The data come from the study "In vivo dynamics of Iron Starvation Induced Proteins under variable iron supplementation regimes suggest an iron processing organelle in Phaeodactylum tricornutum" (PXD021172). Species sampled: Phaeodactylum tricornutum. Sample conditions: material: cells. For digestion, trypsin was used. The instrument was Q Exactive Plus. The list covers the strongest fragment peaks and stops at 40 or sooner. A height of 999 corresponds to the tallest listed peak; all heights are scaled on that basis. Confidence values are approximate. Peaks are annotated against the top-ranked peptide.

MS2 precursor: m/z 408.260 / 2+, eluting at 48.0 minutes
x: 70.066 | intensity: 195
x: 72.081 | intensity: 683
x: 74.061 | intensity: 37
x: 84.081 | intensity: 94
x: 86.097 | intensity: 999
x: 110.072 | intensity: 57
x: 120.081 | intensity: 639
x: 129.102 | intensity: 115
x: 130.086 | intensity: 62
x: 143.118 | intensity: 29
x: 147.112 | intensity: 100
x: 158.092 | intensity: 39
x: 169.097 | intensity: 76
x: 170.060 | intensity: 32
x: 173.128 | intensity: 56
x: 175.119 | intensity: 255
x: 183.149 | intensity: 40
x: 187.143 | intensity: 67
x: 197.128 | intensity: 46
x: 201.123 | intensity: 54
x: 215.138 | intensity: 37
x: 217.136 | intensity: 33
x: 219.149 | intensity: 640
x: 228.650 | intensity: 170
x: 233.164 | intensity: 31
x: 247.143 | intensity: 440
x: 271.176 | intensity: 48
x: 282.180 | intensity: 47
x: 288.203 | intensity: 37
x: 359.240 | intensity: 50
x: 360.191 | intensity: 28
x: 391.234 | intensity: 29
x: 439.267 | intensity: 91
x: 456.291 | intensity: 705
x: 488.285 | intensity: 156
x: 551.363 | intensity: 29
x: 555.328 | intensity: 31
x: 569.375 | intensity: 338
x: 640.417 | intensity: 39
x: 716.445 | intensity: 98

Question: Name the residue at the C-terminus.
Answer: R, arginine.

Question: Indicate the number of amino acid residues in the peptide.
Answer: The peptide is 7 residues long.

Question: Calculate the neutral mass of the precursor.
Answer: Neutral mass = 2 × (m/z − 1.00728) = 814.505 Da.

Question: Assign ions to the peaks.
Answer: 175.119: y1 +R, 288.203: y2 +L, 359.240: y3 +A, 456.291: y4 +P, 228.650: y4(2+), 569.375: y5 +L, 716.445: y6 +F, 247.143: b2 +VF, 158.092: y1-17, 271.176: y2-17, 439.267: b4-18, 219.149: a2, 169.097: int PA, 282.180: int LPA, 70.066: imm(P), 72.081: imm(V), 86.097: imm(L/I), 120.081: imm(F)

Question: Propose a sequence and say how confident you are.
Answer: VFLPALR (confidence 99%)

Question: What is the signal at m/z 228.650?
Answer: Peak at m/z 228.650, assigned y4(2+): the last 4 residues (PALR), charge 2+.

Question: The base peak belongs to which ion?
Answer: m/z 86.097 is imm(L/I): the immonium ion of leucine or isoleucine.

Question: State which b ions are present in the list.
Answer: b2.